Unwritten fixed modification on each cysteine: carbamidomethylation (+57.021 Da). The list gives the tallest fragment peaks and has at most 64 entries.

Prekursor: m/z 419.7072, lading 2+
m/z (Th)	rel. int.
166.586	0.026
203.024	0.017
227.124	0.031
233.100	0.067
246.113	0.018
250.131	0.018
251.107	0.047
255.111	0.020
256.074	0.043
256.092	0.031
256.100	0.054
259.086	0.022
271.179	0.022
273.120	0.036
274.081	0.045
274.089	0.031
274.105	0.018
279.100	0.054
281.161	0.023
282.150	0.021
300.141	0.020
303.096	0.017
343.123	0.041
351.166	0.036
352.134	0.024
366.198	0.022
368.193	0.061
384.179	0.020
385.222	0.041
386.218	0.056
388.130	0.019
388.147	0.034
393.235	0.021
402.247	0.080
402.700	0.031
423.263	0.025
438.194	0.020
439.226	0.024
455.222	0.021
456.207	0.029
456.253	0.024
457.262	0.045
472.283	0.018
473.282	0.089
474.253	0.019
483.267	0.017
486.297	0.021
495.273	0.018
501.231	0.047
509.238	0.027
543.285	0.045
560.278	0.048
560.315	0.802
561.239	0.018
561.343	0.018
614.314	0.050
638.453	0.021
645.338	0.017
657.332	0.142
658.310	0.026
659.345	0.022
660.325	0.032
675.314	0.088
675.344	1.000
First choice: YDSANIR
Assignment confidence: very high
Other contenders: none close
Modifications: none; Formula: C35H55N11O13; Theoretical neutral mass: 837.3981 Da; Matched intensity: 64%; Cleavages seen: 4 of 6; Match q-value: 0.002; Measured neutral mass: 837.400 Da; Specificity: one end was not made by the enzyme; Residues whose order the peaks leave open: N5-R7
Fragment matches:
251.107 a2
255.111 int SAN-18
256.092 int DSA-18
271.179 y2-17
273.120 int SAN
274.105 int DSA
279.100 b2
385.222 y3-17
388.147 int DSAN
402.247 y3
456.253 y4-17
473.282 y4
543.285 y5-17
560.315 y5
657.332 y6-18
658.310 y6-17
675.344 y6

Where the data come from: enzyme=trypsin. The measurements were made on timsTOF Pro.